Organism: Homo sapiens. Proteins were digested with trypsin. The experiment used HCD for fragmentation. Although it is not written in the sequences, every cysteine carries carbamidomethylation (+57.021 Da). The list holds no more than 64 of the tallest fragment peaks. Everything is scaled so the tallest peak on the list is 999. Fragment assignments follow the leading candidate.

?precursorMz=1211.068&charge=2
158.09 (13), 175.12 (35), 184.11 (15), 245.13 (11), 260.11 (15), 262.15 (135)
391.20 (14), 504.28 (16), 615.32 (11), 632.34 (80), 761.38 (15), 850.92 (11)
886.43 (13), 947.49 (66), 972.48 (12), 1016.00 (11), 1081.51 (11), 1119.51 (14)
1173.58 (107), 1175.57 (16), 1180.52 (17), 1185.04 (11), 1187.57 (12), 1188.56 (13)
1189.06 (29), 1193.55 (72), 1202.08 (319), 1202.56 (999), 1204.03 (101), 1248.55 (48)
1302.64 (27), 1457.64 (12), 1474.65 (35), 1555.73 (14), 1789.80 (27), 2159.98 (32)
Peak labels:
- 158.09: y1-NH3+
- 175.12: y1+
- 245.13: y2-NH3+
- 260.11: b2+
- 262.15: y2+
- 391.20: y3+
- 504.28: y4+
- 615.32: y5-NH3+
- 632.34: y5+
- 761.38: y6+
- 850.92: y14++
- 886.43: y15++
- 947.49: y8+
- 972.48: y17++
- 1016.00: y18++
- 1081.51: y19++
- 1119.51: b10+
- 1173.58: y10+
- 1202.08: prec-H2O++
- 1202.56: prec-NH3++
- 1248.55: b11+
- 1302.64: y11+
- 1474.65: b13+
- 1555.73: y13-NH3+
- 1789.80: b16+
- 2159.98: b19+
Best match: QMMSATAQNREPESVEQLESR
Conf.: 99%
Also possible: none close
Modified residues: none
Molecular formula: C96H161N31O38S2
Theoretical neutral mass: 2420.1060 Da
Bonds covered: 14 of 20
Protein match: Sorting nexin-8 (SNX8, Q9Y5X2)
Measured neutral mass: 2420.121 Da
Residues whose order the peaks leave open: Q1-M2, A5-T6, Q8-R10, P12-E13, S14-V15